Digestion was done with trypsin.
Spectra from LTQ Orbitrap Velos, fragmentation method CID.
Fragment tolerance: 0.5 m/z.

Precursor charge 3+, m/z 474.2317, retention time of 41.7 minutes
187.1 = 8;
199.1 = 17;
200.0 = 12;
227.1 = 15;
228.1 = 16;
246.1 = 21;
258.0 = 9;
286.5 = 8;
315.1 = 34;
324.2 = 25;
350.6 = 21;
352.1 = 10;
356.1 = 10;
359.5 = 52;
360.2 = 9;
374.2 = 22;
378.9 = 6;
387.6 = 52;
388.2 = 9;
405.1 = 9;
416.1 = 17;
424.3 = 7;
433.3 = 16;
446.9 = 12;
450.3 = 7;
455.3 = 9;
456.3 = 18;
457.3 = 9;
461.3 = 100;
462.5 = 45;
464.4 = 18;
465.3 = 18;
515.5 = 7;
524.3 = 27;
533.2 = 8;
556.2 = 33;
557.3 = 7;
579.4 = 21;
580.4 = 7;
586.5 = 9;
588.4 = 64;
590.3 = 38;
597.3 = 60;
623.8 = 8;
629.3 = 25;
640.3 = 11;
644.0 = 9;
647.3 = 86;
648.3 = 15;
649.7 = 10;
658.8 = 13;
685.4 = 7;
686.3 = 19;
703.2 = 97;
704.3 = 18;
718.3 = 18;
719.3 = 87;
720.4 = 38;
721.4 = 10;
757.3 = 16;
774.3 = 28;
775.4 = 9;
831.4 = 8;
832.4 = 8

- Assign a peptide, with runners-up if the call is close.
  NLQEAFAGESQAR (0.99)

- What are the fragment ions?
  {"y2": 246.1, "y3": 374.2, "y4": 461.3, "y5": 590.3, "y6": 647.3, "y6++": 324.2, "y7": 718.3, "y7++": 359.5, "y8++": 433.3, "y10++": 533.2, "y11++": 597.3, "b2": 228.1, "b3": 356.1, "b5": 556.2, "b6": 703.2, "b6++": 352.1, "b7": 774.3, "b7++": 387.6, "b8": 831.4, "b8++": 416.1, "b11++": 588.4, "b12++": 623.8, "y8-H2O++": 424.3, "b6-H2O": 685.4, "b10++ or y10-H2O++": 524.3, "b5 13C": 557.3, "y6 13C": 648.3, "b6 13C": 704.3, "b7 13C": 775.4}

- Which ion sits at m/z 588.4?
  The peak at m/z 588.4 is assigned to b11++, which represents the first 11 residues (NLQEAFAGESQ), charge 2+.

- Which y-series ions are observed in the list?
  y2, y3, y4, y5, y6, y7, y8, y10 and y11.